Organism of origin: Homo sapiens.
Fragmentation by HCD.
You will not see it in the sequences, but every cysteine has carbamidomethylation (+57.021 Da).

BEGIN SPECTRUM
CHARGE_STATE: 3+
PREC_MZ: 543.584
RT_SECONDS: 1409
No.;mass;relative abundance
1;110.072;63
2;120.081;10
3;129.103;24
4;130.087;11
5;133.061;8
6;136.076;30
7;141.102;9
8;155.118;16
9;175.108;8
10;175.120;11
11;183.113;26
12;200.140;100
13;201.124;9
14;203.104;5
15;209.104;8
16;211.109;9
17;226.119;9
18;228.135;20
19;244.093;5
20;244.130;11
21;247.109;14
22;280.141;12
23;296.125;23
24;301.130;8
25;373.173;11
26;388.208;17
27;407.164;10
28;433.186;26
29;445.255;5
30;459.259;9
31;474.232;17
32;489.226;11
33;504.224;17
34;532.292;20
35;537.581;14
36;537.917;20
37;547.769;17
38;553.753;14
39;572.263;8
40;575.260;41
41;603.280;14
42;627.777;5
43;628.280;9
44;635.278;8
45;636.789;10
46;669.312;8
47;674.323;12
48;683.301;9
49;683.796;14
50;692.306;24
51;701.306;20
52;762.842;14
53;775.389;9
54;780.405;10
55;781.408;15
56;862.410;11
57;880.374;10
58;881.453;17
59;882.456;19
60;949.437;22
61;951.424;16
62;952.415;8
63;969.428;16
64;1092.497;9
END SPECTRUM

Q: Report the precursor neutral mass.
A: 1627.730 Da, where the mass equals 3 times (m/z − 1.00728).

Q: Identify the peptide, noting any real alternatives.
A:
- NLEEGHSSTVAAHYN (99%)

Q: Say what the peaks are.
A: 110.072 = imm. H; 133.061 = y1; 136.076 = imm. Y; 183.113 = internal-TV-H2O; 200.140 = a2; 201.124 = internal-TV; 209.104 = internal-AH; 211.109 = b2-NH3; 228.135 = b2; 280.141 = internal-AAH; 296.125 = y2; 301.130 = internal-HY; 433.186 = y3; 504.224 = y4; 537.581 = p-H2O³⁺; 537.917 = p-H2O³⁺ isotope; 572.263 = y11²⁺; 575.260 = y5; 627.777 = y12-H2O²⁺; 628.280 = y12-NH3²⁺; 636.789 = y12²⁺; 674.323 = y6; 692.306 = y13-H2O²⁺; 701.306 = y13²⁺; 862.410 = y8; 949.437 = y9